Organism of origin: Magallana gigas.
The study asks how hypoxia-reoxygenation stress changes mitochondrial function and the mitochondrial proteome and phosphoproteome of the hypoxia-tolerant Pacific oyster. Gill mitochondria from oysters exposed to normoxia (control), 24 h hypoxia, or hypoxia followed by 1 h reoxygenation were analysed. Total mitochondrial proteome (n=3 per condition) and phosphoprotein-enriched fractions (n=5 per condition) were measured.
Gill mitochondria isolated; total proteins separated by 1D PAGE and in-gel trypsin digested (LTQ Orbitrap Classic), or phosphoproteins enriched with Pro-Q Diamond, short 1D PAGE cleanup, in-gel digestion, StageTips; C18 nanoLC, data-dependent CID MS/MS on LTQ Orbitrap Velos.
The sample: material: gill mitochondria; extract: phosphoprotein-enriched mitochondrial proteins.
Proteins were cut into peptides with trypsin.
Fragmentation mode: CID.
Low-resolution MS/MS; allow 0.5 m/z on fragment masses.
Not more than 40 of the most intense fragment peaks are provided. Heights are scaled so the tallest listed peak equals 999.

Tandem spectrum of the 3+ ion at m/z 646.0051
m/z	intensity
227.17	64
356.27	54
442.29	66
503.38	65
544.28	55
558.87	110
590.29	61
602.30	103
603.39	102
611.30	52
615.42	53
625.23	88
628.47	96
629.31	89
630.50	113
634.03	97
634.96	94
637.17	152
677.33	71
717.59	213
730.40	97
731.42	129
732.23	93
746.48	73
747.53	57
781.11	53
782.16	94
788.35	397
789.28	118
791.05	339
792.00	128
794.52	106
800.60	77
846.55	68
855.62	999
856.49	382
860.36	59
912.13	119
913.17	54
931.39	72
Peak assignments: y14++ (855.62); y13++ (791.05); y12++ (717.59); y6 (731.42); y15++ (912.13); y9++ (558.87); y5 (602.30); y8 (931.39); y14-H2O++ (846.55); y4 (442.29); b2 (227.17); y7 (860.36); b3 (356.27); y10++ (615.42)
Interpretation: ILEFFGLK(+57.02)AEEC(+57.02)PAVR (70%); or none of these (30%)